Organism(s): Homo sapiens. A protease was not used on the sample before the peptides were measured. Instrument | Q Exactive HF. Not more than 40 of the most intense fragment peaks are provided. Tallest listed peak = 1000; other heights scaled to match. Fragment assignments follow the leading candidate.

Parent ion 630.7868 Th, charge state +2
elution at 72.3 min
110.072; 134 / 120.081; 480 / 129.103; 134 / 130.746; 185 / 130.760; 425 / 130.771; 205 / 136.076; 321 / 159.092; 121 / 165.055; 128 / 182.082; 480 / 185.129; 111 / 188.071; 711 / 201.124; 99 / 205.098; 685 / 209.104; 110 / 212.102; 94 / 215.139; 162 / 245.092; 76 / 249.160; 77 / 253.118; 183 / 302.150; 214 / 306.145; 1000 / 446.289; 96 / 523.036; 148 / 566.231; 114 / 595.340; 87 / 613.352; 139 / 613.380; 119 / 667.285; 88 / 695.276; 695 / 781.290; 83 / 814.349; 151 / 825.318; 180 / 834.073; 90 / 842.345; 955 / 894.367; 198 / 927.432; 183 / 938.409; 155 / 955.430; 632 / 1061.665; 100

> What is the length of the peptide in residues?
Residues: 10.

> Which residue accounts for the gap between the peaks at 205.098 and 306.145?
The residue matching the gap of 101.047 is threonine (T), residue mass 101.048.

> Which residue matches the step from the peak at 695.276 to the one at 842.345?
The gap equals 147.069 and corresponds to phenylalanine (F), which has a residue mass of 147.068.

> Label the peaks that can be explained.
  205.098 y1 +W
  306.145 y2 +T
  209.104 b2 +HA
  566.231 b5 +ENN
  695.276 b6 +E
  842.345 b7 +F
  955.430 b8 +I
  825.318 b7-NH3
  938.409 b8-NH3
  667.285 a6
  814.349 a7
  927.432 a8
  215.139 int. IT
  110.072 H immonium
  120.081 F immonium
  159.092 W immonium

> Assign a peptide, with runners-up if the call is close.
HAENNEFITW [secure, 99%]

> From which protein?
Ras GTPase-activating-like protein IQGAP1 (IQGAP1, P46940), residues 509 to 518.